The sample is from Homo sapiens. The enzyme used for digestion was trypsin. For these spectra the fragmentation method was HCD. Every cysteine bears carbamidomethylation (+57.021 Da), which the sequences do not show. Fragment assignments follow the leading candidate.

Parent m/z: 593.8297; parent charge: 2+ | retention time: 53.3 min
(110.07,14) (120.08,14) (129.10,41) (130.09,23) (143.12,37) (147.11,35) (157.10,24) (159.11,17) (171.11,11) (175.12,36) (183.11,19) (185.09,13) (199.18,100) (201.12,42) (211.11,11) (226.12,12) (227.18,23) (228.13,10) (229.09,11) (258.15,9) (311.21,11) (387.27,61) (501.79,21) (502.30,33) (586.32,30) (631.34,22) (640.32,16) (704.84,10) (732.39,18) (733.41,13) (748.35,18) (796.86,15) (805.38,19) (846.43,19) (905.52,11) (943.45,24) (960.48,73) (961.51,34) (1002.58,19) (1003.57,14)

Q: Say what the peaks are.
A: {"175.12": "y1 +R", "387.27": "y3 +LV", "502.30": "y4 +N(+0.98)", "631.34": "y5 +E", "732.39": "y6 +T", "960.48": "y8 +NN", "227.18": "b2 +II", "943.45": "y8-NH3", "199.18": "a2", "228.13": "IN internal", "229.09": "NN internal"}

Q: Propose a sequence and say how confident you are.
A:
  IINNTEN(+0.98)LVR [firm, 99%]

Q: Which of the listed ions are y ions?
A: y1, y3, y4, y5, y6 and y8.

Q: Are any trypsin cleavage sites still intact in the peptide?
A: There are none.